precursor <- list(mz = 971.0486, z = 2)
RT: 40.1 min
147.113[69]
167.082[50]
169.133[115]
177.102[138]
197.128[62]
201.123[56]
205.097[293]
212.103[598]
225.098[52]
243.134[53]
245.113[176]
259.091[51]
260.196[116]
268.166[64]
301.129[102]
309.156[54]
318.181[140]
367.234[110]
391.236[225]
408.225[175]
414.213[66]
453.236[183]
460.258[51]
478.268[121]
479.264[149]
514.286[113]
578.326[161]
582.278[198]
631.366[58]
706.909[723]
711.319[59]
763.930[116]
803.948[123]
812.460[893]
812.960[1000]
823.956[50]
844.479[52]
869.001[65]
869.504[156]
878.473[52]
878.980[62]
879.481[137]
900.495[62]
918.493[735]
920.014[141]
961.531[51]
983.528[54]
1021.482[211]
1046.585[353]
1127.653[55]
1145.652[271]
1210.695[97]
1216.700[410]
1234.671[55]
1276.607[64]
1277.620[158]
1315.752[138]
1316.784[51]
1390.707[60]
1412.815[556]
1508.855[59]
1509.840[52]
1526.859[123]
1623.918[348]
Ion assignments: 147.113 = y1 +K | 391.236 = y3 +PF | 478.268 = y4 +S | 918.493 = y8 | 1046.585 = y9 +K | 1145.652 = y10 +V | 1216.700 = y11 +A | 1315.752 = y12 +V | 1412.815 = y13 +P | 706.909 = y13^2 | 1526.859 = y14 +N | 763.930 = y14^2 | 1623.918 = y15 +P | 812.460 = y15^2 | 869.001 = y16^2 +L | 205.097 = b2 +GF | 318.181 = b3 +L | 460.258 = y4-H2O | 900.495 = y8-H2O | 1127.653 = y10-H2O | 1508.855 = y14-H2O | 1509.840 = y14-NH3 | 803.948 = y15-NH3^2 | 878.473 = b9-NH3 | 1316.784 = b13-H2O | 177.102 = a2 | 169.133 = int. PV-CO | 197.128 = int. PV | 212.103 = int. PN | 268.166 = int. PVA | 309.156 = int. PNP | 367.234 = int. PVAV | 408.225 = int. PNPV | 479.264 = int. PNPVA | 578.326 = int. PNPVAV | 812.960 = y15^2 M+1
Sequence: GFLPNPVAVKPLTESPFK
Reliability: 99%
Mods: none | Molecular formula: C93H145N21O24 | Share of listed intensity explained: 76% | Bonds covered: 12 of 17 | Taxon: Homo sapiens | Observed mass: 1940.083 Da

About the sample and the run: Sampled organism(s): Homo sapiens. Note that fragmentation was by HCD.